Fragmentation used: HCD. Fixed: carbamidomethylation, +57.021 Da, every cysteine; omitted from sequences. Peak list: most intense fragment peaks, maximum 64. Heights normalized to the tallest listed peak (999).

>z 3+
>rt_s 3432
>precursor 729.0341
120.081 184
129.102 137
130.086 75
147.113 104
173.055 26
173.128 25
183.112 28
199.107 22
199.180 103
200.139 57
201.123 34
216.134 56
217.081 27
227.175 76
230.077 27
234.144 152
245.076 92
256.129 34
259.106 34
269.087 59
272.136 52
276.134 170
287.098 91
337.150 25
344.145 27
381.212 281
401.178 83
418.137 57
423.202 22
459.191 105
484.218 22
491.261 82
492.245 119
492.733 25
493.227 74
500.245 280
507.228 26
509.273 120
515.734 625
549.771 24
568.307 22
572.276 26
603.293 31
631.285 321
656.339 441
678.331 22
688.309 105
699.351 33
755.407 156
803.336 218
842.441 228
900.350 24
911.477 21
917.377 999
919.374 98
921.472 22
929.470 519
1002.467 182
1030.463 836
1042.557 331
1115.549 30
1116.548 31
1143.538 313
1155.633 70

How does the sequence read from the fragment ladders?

The precursor at m/z 729.0341, charge 3+, has a neutral mass of 2184.080 Da.

y ladder (C-terminus first), start = water + proton (19.018):
y1 147.113: +128.095 = K
y2 234.144: +87.031 = S
y3 381.212: +147.068 = F
y4 509.273: +128.061 = Q
y5 656.339: +147.066 = F
y6 755.407: +99.068 = V
y7 842.441: +87.034 = S
y8 929.470: +87.029 = S
y9 1042.557: +113.087 = L/I
y10 1155.633: +113.076 = L/I
Intact peptide (MH+) less the final y ion: 1029.45 = a stretch that the mass alone does not identify

b ions, from the N-terminus, starting at a proton (1.007):
b2 272.136: +271.129 = tentatively D + R, order unknown
b3 401.178: +129.042 = E
b4 500.245: +99.067 = V
b5 631.285: +131.040 = M
b6 688.309: +57.024 = G
b7 803.336: +115.027 = D
b8 917.377: +114.041 = N
b9 1030.463: +113.086 = L/I
b10 1143.538: +113.075 = L/I

Combined: [271.129 Da]EVMGDNLLLSSVFQFSK. These steps give only the mass of each gap. Mass does not tell L from I, so L stands for either.

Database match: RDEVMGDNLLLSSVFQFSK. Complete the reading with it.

271.129 = RD (calculated 271.128)
Whole peptide: calculated 2184.089 Da, measured 2184.080.

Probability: 0.99
Peak assignments: 917.38 b8, 1030.46 b9, 515.73 b9++, 929.47 y8, 656.34 y5, 1042.56 y9, 631.29 b5, 1143.54 b10, 381.21 y3, 500.25 b4, 842.44 y7, 803.34 b7, 120.08 imm. F, 1002.47 a9, 276.13 FQ internal, 755.41 y6, 234.14 y2, 129.10 y1-H2O, 509.27 y4, 492.25 y4-NH3, 688.31 b6, 459.19 b8++, 147.11 y1, 199.18 LL-CO internal, 245.08 DE internal, 287.10 GDN internal, 401.18 b3, 491.26 y4-H2O, 227.18 LL internal, 130.09 y1-NH3, 1155.63 y10, 418.14 MGDN internal, 216.13 y2-H2O, 272.14 b2, 201.12 LS internal, 603.29 a5, 1116.55 a10 isotope, 1115.55 a10, 183.11 LS-H2O internal, 217.08 DE-CO internal, 230.08 DN internal, 344.15 DEV internal, 173.06 GD internal, 572.28 b10++, 173.13 LS-CO internal, 900.35 b8-NH3, 423.20 FQF internal